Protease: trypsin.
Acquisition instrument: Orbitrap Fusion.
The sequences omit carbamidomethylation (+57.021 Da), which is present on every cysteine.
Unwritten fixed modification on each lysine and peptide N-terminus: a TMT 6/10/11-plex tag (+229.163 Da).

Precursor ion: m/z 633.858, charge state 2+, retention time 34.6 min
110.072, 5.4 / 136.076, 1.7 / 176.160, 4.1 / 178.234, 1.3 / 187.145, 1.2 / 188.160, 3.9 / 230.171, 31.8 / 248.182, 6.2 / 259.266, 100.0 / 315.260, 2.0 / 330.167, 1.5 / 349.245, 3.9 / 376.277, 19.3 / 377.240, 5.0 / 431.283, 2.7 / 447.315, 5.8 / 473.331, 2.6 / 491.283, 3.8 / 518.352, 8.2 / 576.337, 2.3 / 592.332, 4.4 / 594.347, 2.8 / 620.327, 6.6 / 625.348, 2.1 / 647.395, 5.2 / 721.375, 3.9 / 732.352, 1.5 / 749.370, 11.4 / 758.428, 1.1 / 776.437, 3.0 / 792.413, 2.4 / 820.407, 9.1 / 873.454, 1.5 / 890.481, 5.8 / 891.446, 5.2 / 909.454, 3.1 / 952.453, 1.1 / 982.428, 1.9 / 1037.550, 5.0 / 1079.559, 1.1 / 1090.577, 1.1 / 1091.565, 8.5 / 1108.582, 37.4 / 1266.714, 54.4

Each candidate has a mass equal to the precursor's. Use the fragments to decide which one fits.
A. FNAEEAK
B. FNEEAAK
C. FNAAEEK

The peptide is FNEEAAK (B). The b and y ions that match come to 8 for A, 12 for B and 6 for C.

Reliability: 0.99
Fragment ions: y1 (376.277) | y2 (447.315) | y3 (518.352) | y4 (647.395) | y5 (776.437) | y6 (890.481) | b1 (377.240) | b2 (491.283) | b3 (620.327) | b4 (749.370) | b5 (820.407) | b6 (891.446) | y5-H2O (758.428) | y6-NH3 (873.454) | a1 (349.245) | a3 (592.332) | a4 (721.375) | a5 (792.413) | parent-NH3²⁺ (625.348) | parent (1266.714) | whole tag (230.171)